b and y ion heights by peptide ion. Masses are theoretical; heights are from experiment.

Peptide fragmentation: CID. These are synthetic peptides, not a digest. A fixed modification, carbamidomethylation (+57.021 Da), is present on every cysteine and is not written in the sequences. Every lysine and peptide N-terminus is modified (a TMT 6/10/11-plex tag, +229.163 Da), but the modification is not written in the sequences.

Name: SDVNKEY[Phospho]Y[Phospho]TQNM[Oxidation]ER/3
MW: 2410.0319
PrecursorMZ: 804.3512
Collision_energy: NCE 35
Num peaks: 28
304.16 8 y2
317.20 9 b1
432.23 80 b2
451.20 10 y3
501.80 43 b5 2+
519.19 2 y7 2+
531.30 26 b3
565.24 14 y4
566.32 67 b6 2+
640.71 2 y8 2+
645.34 21 b4
687.84 37 b7 2+
693.30 10 y5
794.35 17 y6
809.35 9 b8 2+
859.88 13 b9 2+
883.86 35 y10 2+
923.91 27 b10 2+
940.88 15 y11 2+
980.93 24 b11 2+
990.41 100 y12 2+
1002.60 6 b5
1037.38 20 y7
1047.93 27 y13 2+
1054.45 12 b12 2+
1118.97 23 b13 2+
1131.64 3 b6
1280.41 13 y8

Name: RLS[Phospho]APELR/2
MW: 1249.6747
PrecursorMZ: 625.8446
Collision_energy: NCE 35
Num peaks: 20
175.12 1 y1
257.65 2 y4 2+
288.20 82 y2
376.67 16 y6 2+
386.27 16 b1
417.25 2 y3
417.73 1 b5 2+
433.21 5 y7 2+
482.25 2 b6 2+
499.36 28 b2
514.30 28 y4
538.79 10 b7 2+
585.34 100 y5
666.35 3 b3
737.39 16 b4
752.33 19 y6
834.44 6 b5
865.42 53 y7
963.49 53 b6
1076.57 9 b7

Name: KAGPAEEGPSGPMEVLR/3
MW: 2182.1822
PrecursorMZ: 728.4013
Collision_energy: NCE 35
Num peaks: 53
258.66 1 y4 2+
288.20 8 y2
294.22 6 b1 2+
329.74 6 b2 2+
358.25 27 b3 2+
372.71 2 y6 2+
387.27 16 y3
401.22 3 y7 2+
406.77 8 b4 2+
442.29 29 b5 2+
444.73 2 y8 2+
493.26 32 y9 2+
506.81 100 b6 2+
516.31 12 y4
521.77 6 y10 2+
571.33 81 b7 2+
586.29 2 y11 2+
587.43 20 b1
599.85 62 b8 2+
647.35 12 y5
648.37 16 b9 2+
650.81 5 y12 2+
658.47 15 b2
686.33 11 y13 2+
691.89 45 b10 2+
715.49 21 b3
720.40 17 b11 2+
734.86 1 y14 2+
744.41 27 y6
763.37 5 y15 2+
768.92 7 b12 2+
798.89 6 y16 2+
801.43 36 y7
812.54 3 b4
834.45 19 b13 2+
883.58 10 b5
888.46 22 y8
898.97 47 b14 2+
948.50 26 b15 2+
985.51 57 y9
1005.04 34 b16 2+
1012.62 41 b6
1042.54 74 y10
1141.66 15 b7
1171.58 26 y11
1198.68 15 b8
1300.62 12 y12
1371.66 3 y13
1382.77 1 b10
1439.79 2 b11
1468.71 4 y14
1525.73 5 y15
1596.77 3 y16

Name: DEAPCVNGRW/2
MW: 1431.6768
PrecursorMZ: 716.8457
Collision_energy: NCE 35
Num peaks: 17
345.20 45 b1
418.22 6 y3
474.24 77 b2
532.26 6 y4
544.75 6 y9 2+
545.28 71 b3
614.80 100 b9 2+
631.33 10 y5
642.33 52 b4
791.36 3 y6
802.36 26 b5
888.41 68 y7
901.43 26 b6
959.45 71 y8
1015.47 16 b7
1072.49 10 b8
1088.49 45 y9

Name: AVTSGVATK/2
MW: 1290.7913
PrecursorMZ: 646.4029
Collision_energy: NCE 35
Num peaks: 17
301.21 58 b1
376.28 75 y1
396.24 3 y6 2+
400.28 69 b2
446.77 9 y7 2+
477.32 50 y2
496.30 7 y8 2+
501.32 49 b3
548.36 76 y3
588.36 63 b4
704.45 42 y5
744.45 47 b6
791.48 48 y6
815.48 37 b7
892.53 100 y7
916.53 29 b8
991.60 53 y8

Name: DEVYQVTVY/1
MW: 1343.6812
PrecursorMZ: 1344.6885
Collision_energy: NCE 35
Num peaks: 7
474.24 11 b2
573.31 17 b3
736.37 24 b4
864.43 76 b5
963.50 100 b6
1064.55 58 b7
1163.61 61 b8